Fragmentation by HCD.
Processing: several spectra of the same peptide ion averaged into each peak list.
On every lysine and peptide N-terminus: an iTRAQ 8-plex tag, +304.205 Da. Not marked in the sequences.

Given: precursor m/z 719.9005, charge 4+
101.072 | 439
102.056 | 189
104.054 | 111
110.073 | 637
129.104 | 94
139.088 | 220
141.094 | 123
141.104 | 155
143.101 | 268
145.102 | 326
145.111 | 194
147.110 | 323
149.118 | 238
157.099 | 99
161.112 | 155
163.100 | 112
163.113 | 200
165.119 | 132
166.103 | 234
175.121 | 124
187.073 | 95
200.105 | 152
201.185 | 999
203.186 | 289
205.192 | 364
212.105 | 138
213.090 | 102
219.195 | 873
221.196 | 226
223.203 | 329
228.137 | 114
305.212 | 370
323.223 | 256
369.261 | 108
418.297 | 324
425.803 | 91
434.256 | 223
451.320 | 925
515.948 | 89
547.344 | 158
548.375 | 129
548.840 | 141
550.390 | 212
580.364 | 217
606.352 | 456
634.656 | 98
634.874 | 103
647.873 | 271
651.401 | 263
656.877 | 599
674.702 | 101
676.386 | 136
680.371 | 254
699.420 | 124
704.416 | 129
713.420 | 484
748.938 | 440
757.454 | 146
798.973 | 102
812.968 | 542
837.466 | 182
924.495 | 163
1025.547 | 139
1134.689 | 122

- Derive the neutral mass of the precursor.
  By the relation M = (m/z − 1.00728) × 4, M is 2875.573 Da.

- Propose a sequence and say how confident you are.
  KLMDDTIAQVQTSGEAEK [0.99]

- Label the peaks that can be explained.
  101.072 is Q immonium, 102.056 is E immonium, 104.054 is M immonium, 305.212 is intact tag, 369.261 is b1++, 425.803 is b2++, 451.320 is y1+, 548.840 is b4++, 580.364 is y2+, 606.352 is b5++, 647.873 is b6-H2O++, 651.401 is y3+, 656.877 is b6++, 704.416 is b7-H2O++, 713.420 is b7++, 748.938 is b8++, 812.968 is b9++, 837.466 is y5+, 924.495 is y6+, 1025.547 is y7+

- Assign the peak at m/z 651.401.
  At m/z 651.401 the ion is y3+, which denotes the last 3 residues (AEK), charge 1+.

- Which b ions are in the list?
  b1, b2, b4, b5, b6, b7, b8 and b9.